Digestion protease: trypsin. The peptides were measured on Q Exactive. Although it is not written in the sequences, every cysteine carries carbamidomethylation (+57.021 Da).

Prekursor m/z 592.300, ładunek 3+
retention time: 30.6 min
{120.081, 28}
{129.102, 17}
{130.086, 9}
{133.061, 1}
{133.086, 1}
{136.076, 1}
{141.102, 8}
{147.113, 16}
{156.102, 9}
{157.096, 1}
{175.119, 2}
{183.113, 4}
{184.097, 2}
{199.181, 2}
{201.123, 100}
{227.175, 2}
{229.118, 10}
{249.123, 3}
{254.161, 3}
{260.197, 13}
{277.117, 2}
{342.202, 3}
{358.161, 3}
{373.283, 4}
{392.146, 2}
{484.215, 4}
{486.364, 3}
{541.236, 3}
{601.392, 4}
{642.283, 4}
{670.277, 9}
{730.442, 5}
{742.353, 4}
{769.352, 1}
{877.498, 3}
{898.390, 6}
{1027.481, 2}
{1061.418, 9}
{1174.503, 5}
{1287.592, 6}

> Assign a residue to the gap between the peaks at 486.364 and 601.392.
Between the peaks lies a gap of 115.028, matching aspartate (D), for which the residue mass is 115.027.

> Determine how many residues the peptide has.
15 residues.

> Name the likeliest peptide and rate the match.
DIPRDDGEFEDLLIK
Reliability: 0.99

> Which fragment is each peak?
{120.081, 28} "immonium F"
{129.102, 17} "y1-18"
{130.086, 9} "y1-17"
{133.061, 1} "unassigned"
{133.086, 1} "unassigned"
{136.076, 1} "unassigned"
{141.102, 8} "unassigned"
{147.113, 16} "y1"
{156.102, 9} "unassigned"
{157.096, 1} "unassigned"
{175.119, 2} "unassigned"
{183.113, 4} "unassigned"
{184.097, 2} "unassigned"
{199.181, 2} "internal-LL-28"
{201.123, 100} "a2"
{227.175, 2} "internal-LL"
{229.118, 10} "b2"
{249.123, 3} "internal-EF-28"
{254.161, 3} "internal-PR"
{260.197, 13} "y2"
{277.117, 2} "internal-EF"
{342.202, 3} "internal-DLL"
{358.161, 3} "internal-EDL"
{373.283, 4} "y3"
{392.146, 2} "internal-FED"
{484.215, 4} "internal-PRDD"
{486.364, 3} "y4"
{541.236, 3} "internal-PRDDG"
{601.392, 4} "y5"
{642.283, 4} "unassigned"
{670.277, 9} "internal-PRDDGE"
{730.442, 5} "y6"
{742.353, 4} "unassigned"
{769.352, 1} "b7"
{877.498, 3} "y7"
{898.390, 6} "b8"
{1027.481, 2} "unassigned"
{1061.418, 9} "unassigned"
{1174.503, 5} "b10"
{1287.592, 6} "unassigned"

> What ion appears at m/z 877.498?
What appears at m/z 877.498 is y7, namely the last 7 residues (FEDLLIK), charge 1+.

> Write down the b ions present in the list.
b2, b7, b8 and b10.

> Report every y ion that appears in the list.
y1, y2, y3, y4, y5, y6 and y7.

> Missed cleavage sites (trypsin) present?
1 (after R4).